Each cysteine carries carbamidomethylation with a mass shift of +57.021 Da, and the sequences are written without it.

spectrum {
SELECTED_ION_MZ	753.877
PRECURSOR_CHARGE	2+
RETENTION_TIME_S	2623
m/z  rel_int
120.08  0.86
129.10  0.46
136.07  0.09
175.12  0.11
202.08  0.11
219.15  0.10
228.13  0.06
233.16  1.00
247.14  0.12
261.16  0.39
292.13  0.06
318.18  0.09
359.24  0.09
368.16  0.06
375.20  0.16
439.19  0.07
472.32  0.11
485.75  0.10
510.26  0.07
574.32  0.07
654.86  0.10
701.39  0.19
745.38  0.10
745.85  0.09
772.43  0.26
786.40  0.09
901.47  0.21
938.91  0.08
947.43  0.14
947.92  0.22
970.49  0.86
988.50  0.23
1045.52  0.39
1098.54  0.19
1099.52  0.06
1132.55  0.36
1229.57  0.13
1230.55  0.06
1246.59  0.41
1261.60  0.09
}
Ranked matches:
- FLNSGSEANDLALR, 99%
Bonds covered: 10 of 13
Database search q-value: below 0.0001
Protein match: 5-phosphohydroxy-L-lysine phospho-lyase (PHYKPL, Q8IUZ5)
Protein's organism: Homo sapiens
Explained peaks: a2 at 233.16, y9-H2O at 970.49, immonium F at 120.08, y12 at 1246.59, y10 at 1045.52, b2 at 261.16, y11 at 1132.55, y7 at 772.43, y9 at 988.50, y8 at 901.47, y6 at 701.39, b3 at 375.20, y12-NH3 at 1229.57, int(NS) at 202.08, y1 at 175.12, y4 at 472.32, y9-H2O^2+ at 485.75, y3 at 359.24

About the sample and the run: organism=Homo sapiens. Proteomic analysis of colon biopsy tissue from ulcerative colitis patients, comparing responders and non-responders to infliximab, and severe versus mild disease without infliximab history. The aim is to identify candidate drug targets and predictors of non-response to infliximab. Sample details: material: colon biopsy tissue; clinical group: severe ulcerative colitis; treatment: none (no infliximab history). Enzyme used for proteolysis: trypsin. Acquisition: HCD on Orbitrap Exploris 480.